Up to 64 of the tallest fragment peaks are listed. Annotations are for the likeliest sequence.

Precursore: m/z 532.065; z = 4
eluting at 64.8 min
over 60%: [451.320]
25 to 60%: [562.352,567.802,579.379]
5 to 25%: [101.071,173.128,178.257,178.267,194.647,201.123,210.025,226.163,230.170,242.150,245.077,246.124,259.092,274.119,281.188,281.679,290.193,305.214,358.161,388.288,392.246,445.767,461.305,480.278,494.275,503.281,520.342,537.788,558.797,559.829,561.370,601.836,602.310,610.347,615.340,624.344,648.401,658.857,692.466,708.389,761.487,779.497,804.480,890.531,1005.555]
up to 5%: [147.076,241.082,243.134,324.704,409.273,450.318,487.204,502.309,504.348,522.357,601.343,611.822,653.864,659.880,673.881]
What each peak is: 101.071 [imm Q] | 173.128 [int. SL-CO] | 201.123 [int. SL] | 226.163 [y1++] | 242.150 [int. QL] | 243.134 [int. LE] | 245.077 [int. ED] | 281.679 [y2-NH3++] | 290.193 [y2++] | 305.214 [tag ion] | 324.704 [b3++] | 358.161 [int. LED] | 445.767 [b5++] | 451.320 [y1+] | 487.204 [int. LEDE] | 494.275 [b6-H2O++] | 503.281 [b6++] | 520.342 [b2+] | 558.797 [b7-H2O++] | 561.370 [y2-H2O+] | 562.352 [y2-NH3+] | 567.802 [b7++] | 579.379 [y2+] | 615.340 [b8-H2O++] | 624.344 [b8++] | 648.401 [b3+] | 673.881 [b9++] | 692.466 [y3+] | 708.389 [b10-H2O++] | 761.487 [b4+] | 779.497 [y4+] | 890.531 [b5+] | 1005.555 [b6+]
Suggested sequence: SK[TMTpro]QLEDELVSLQK[TMTpro] (confidence 99%)
Mods: a TMTpro tag on K2 and a TMTpro tag on K13
Chemical formula: C81[13C]14H163N19[15N]4O30
Share of listed intensity explained: 68%
Backbone bonds with an ion: 11 of 12
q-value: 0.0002

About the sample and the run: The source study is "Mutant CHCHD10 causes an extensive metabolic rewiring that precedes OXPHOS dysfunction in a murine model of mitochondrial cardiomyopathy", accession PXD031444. Derived from Mus musculus. Experimental condition: material: heart. The enzyme used for digestion was trypsin. MS instrument: Orbitrap Fusion Lumos | fragmentation: HCD.